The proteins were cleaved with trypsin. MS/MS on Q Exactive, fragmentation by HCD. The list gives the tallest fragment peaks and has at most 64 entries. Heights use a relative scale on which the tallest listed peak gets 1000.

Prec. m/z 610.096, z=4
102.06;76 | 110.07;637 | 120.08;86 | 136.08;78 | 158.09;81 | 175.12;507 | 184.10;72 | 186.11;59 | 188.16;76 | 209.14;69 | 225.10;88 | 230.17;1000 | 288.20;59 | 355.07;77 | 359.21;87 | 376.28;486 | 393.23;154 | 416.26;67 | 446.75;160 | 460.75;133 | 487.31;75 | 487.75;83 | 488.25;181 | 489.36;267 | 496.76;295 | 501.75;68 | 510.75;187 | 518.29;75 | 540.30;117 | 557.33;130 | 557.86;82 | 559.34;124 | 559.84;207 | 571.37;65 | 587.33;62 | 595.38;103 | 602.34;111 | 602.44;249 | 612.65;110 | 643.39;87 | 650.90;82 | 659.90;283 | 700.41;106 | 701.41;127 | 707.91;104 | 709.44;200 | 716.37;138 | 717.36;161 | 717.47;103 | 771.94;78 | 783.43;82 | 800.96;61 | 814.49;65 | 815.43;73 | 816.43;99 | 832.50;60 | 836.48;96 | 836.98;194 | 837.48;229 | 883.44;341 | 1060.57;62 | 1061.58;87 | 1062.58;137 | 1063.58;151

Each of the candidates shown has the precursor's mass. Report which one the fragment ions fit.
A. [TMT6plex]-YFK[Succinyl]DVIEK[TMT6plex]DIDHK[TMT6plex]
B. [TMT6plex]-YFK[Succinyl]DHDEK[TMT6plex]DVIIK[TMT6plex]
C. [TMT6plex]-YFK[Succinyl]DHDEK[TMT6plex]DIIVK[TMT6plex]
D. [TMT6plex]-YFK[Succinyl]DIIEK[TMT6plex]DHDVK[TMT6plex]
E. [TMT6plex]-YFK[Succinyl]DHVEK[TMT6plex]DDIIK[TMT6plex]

The answer is E. The b and y ions that match come to 5 for A, 10 for B, 7 for C, 5 for D and 14 for E.

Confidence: 90%
Matched peaks: 376.28 is y1, 489.36 is y2, 602.44 is y3, 717.47 is y4, 832.50 is y5, 595.38 is y6++, 659.90 is y7++, 709.44 is y8++, 557.33 is y10+++, 393.23 is b1, 540.30 is b2, 883.44 is b4, 510.75 is b5++, 612.65 is b10+++, 814.49 is y5-H2O, 650.90 is y7-H2O++, 501.75 is b5-H2O++, 602.34 is internal EK[TMT6plex]D, 717.36 is internal EK[TMT6plex]DD, 102.06 is imm E, 110.07 is imm H, 120.08 is imm F, 136.08 is imm Y, 230.17 is whole tag